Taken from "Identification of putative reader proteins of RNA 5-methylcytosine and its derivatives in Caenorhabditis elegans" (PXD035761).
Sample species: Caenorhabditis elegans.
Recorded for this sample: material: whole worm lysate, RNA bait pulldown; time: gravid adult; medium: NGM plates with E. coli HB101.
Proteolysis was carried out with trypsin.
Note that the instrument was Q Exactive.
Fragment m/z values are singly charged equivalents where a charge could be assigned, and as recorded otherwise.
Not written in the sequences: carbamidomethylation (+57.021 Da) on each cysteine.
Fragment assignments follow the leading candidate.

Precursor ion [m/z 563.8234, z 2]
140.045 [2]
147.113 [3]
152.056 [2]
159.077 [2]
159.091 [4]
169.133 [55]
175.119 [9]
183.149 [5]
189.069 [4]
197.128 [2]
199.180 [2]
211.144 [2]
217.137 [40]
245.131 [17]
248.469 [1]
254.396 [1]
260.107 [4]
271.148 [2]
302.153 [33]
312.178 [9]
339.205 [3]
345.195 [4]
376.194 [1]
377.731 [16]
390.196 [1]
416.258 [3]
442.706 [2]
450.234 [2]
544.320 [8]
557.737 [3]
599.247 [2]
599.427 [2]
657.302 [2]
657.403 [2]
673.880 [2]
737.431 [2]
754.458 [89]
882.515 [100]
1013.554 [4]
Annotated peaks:
  175.12 y1 +R
  416.26 y3 +IQ
  544.32 y4 +Q
  657.40 y5 +L
  754.46 y6 +P
  377.73 y6++
  882.52 y8 +GA
  1013.55 y9 +M
  245.13 b2 +LM
  302.15 b3 +G
  737.43 y6-NH3
  217.14 a2
  183.15 PL-CO internal
  189.07 MG internal
  211.14 PL internal
  260.11 MGA internal
  339.21 PLQ internal
ID: LMGAPLQIQR
Match probability: 0.99
Could also be: none found
Calculated monoisotopic mass: 1125.6328 Da; Backbone bonds with an ion: 8 of 9; Protein match: RRM domain-containing protein (rbm-39, Q9N368); Location: 235-244; Organism: Caenorhabditis elegans; Order not shown by the fragments: I8-Q9